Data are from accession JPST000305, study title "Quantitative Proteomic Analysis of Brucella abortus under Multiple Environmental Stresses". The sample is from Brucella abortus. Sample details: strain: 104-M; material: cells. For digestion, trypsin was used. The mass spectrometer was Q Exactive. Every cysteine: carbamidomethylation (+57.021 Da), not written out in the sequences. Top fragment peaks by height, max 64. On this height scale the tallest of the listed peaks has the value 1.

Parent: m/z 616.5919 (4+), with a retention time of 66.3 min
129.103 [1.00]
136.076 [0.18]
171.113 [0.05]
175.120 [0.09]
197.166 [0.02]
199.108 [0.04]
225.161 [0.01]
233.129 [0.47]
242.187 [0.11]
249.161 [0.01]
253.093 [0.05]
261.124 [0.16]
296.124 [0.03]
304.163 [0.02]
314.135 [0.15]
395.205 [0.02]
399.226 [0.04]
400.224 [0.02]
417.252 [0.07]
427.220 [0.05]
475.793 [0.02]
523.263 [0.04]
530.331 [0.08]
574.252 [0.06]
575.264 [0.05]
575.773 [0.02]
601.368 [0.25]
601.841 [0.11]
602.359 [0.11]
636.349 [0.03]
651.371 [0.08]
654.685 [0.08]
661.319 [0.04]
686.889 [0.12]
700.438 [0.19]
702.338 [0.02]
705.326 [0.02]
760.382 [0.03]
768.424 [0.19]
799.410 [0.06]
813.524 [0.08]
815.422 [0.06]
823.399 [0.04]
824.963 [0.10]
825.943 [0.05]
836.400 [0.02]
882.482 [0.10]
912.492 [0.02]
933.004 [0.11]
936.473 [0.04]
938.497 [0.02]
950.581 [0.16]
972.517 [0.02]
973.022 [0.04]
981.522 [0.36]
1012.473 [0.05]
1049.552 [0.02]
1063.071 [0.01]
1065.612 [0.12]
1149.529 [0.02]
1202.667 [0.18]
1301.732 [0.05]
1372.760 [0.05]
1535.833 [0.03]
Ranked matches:
1) LKPYPTDIYAVHDHLVALIER, probability 99%
PTMs: none
Precursor error: +2.6 ppm
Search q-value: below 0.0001
Taxon: Brucella abortus
Peak annotations:
  136.076 Imm-Y
  171.113 internal AV
  175.120 y1+
  199.108 internal PT
  225.161 b2-NH3+
  233.129 internal PY-CO
  242.187 b2+
  253.093 internal HD
  261.124 internal PY
  296.124 internal PTD-H2O
  304.163 y2+
  314.135 internal PTD
  400.224 y3-NH3+
  417.252 y3+
  427.220 internal PTDI
  475.793 y8++
  530.331 y4+
  574.252 internal PYPTD
  601.368 y5+
  601.841 y10++
  651.371 y11++
  654.685 y17+++
  661.319 internal PTDIYA
  686.889 y12++
  700.438 y6+
  768.424 y13++
  813.524 y7+
  815.422 b7+
  824.963 y14++
  882.482 y15++
  933.004 y16++
  950.581 y8+
  972.517 y17-H2O++
  973.022 y17-NH3++
  981.522 y17++
  1063.071 y18++
  1065.612 y9+
  1202.667 y10+
  1301.732 y11+
  1372.760 y12+
  1535.833 y13+